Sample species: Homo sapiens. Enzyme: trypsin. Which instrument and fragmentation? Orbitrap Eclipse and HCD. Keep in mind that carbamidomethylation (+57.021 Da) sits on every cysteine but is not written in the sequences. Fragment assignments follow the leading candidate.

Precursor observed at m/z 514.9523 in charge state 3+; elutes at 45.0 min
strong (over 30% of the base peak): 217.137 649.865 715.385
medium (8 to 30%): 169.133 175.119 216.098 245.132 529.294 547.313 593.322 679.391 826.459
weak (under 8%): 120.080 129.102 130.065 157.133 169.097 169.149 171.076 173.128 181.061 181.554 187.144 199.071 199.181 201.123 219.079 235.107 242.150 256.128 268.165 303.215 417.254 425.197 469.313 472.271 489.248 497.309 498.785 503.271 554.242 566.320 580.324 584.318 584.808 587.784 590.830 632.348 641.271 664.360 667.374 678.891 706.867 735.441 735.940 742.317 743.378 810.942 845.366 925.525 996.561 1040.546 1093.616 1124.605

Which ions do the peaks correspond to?
175.119 y1 +R, 472.271 y7^2, 529.294 y8^2 +N, 593.322 y9^2 +Q, 649.865 y10^2 +L, 715.385 y11^2 +M, 245.132 b2 +IM, 925.525 y7-H2O, 1040.546 y8-NH3, 584.318 y9-H2O^2, 584.808 y9-NH3^2, 706.867 y11-NH3^2, 217.137 a2, 242.150 LQ internal

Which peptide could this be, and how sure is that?
IMLQNLQERLER (confidence 99%)
Probably co-isolated: SQFSPAVFVYKGGR (3+), giving 216.098 b2, 580.324 y5, 679.391 y6, 826.459 y7, 996.561 y9, 1093.616 y10